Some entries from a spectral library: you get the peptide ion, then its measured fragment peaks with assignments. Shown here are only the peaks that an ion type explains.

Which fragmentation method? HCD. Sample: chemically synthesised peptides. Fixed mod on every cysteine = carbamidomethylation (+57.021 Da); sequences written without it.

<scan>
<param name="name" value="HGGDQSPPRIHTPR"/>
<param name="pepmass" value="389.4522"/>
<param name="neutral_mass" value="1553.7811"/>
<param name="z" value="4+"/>
<mz>859.493 623.362 605.350 601.359 586.316 582.223 564.215 530.803 521.800 510.275 495.194 492.265 487.288 478.778 478.283 477.181 467.201 466.715 438.762 430.252 429.756 381.722 373.220 367.136 351.212 349.124 325.193 272.171 255.144 254.161 252.109 234.100 195.088 175.119 167.093 158.091 112.086 110.071</mz>
<intensity>6 9 3 2 3 5 6 23 4 6 30 3 100 21 16 3 5 4 75 14 16 3 7 36 3 2 6 15 8 4 7 6 17 14 2 3 4 42</intensity>
<assignment>"y7-NH3+" "y5+" "y5-H2O+" "int PPRIH" "y10-NH3++" "b6+" "b6-H2O+" "y9++" "y9-H2O++" "y4+" "b5+" "y4-H2O+" "y8++" "y8-NH3++" "y8-H2O++" "b5-H2O+" "a5+" "b9++" "y7++" "y7-NH3++" "y7-H2O++" "y6-NH3++" "y3+" "b4+" "int PPR" "b4-H2O+" "y8+++" "y2+" "y2-NH3+" "y2-H2O+" "b3+" "b3-H2O+" "b2+" "y1+" "a2+" "y1-NH3+" "imm(R-NH3)" "imm(H)"</assignment>
</scan>
ID confidence: high, 99%

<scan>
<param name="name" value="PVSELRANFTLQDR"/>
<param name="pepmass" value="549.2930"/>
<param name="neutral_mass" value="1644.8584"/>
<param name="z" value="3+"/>
<mz>964.486 779.405 774.910 766.401 765.909 725.376 716.868 716.369 681.859 632.337 617.339 543.289 531.291 418.204 284.162 273.119 197.128 175.119 169.133 120.081</mz>
<intensity>3 1 41 5 3 100 4 3 6 3 17 3 3 2 1 2 12 13 42 6</intensity>
<assignment>"y8+" "y6+" "y13++" "y13-NH3++" "y13-H2O++" "y12++" "y12-NH3++" "y12-H2O++" "y11++" "y5+" "y10++" "parent-H2O+++" "y4+" "y3+" "b3+" "y2-NH3+" "b2+" "y1+" "a2+" "imm(F)"</assignment>
</scan>
ID confidence: high, 99%

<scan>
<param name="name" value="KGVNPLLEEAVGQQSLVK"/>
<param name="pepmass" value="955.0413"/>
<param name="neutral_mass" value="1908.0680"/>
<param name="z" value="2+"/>
<mz>1763.966 1664.904 1663.911 1624.891 1510.849 1463.795 1335.717 1300.716 1207.670 1187.627 1150.647 1058.588 1051.586 980.546 946.540 929.539 881.986 873.490 858.503 851.502 832.456 823.951 775.915 766.909 759.434 755.927 722.457 609.373 574.357 446.297 399.234 382.208 359.264 285.192 259.092 246.181 147.113 129.102</mz>
<intensity>20 26 20 20 100 29 15 45 28 90 61 45 18 24 97 57 68 20 25 48 29 31 53 45 87 22 70 40 18 48 50 83 26 26 15 48 27 30</intensity>
<assignment>"y17-NH3+" "b16+ 13C" "b16+" "y15+" "y14+" "b14+" "b13+" "y12+" "b12+" "y11+" "b11+" "y10+" "b10+" "b9+" "parent-NH3++" "y9+" "b17++" "b17-NH3++" "y8+" "b8+" "b16++" "b16-NH3++" "b15++" "b15-H2O++" "y7+" "y14++" "b7+" "b6+" "y5+" "y4+" "b4+" "b4-NH3+" "y3+" "b3+" "int EE" "y2+" "y1+" "y1-H2O+"</assignment>
</scan>
ID confidence: high, 99%

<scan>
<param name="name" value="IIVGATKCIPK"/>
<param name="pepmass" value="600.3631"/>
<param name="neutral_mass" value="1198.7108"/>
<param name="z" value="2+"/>
<mz>973.551 956.562 874.482 843.477 817.460 746.424 645.379 543.821 517.284 487.279 478.275 437.745 341.218 326.243 244.166 227.176 226.155 199.181 147.113 129.103</mz>
<intensity>65 20 41 6 6 10 4 25 4 100 2 16 3 6 36 56 5 55 4 10</intensity>
<assignment>"y9+" "b9+" "y8+" "b8+" "y7+" "y6+" "y5+" "y10++" "y4+" "y9++" "y9-H2O++" "y8++" "int IVGA" "b3+" "y2+" "b2+" "y2-H2O+" "a2+" "y1+" "y1-H2O+"</assignment>
</scan>
ID confidence: high, 99%